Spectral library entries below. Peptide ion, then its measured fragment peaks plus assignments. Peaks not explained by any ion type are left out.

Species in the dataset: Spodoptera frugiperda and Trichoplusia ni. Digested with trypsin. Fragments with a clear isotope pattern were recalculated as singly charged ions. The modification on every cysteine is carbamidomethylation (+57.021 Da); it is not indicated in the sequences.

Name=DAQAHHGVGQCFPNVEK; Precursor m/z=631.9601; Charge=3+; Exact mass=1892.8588
m/z (Th),relative abundance,Ion
110.072,89,immonium H
120.081,62,immonium F
129.102,100,y1-H2O+
130.087,41,y1-NH3+
133.043,23,immonium C(cam)
147.113,61,y1+
159.077,92,a2+
187.072,60,b2+
258.145,29,y2-H2O+
276.156,19,y2+
311.172,36,int(PNV)
440.214,25,int(PNVE)
489.271,13,y4+
586.321,91,y5+
660.283,14,b6+
717.304,14,b7+
733.388,16,y6+
788.381,24,a8+
816.382,13,b8+
893.431,17,y7+
1001.466,15,b10+
//
Conf.: confident

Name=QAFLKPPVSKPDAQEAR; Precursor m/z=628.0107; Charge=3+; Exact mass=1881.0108
m/z (Th),relative abundance,Ion
120.081,29,immonium F
172.108,14,a2+
175.119,23,y1+
182.093,14,b2-H2O+
200.103,14,b2+
246.156,18,y2+
294.181,8,int(PPV)
329.161,7,b3-H2O+
347.172,15,b3+
381.215,6,int(PPVS)
509.309,31,int(PPVSK)
574.294,34,y5+
689.323,14,y6+
786.373,100,y7+
914.468,7,y8+
1001.499,16,y9+
1197.622,31,y11+
1276.674,6,y12-H2O+
1294.675,94,y12+
1422.777,8,y13+
//
Conf.: confident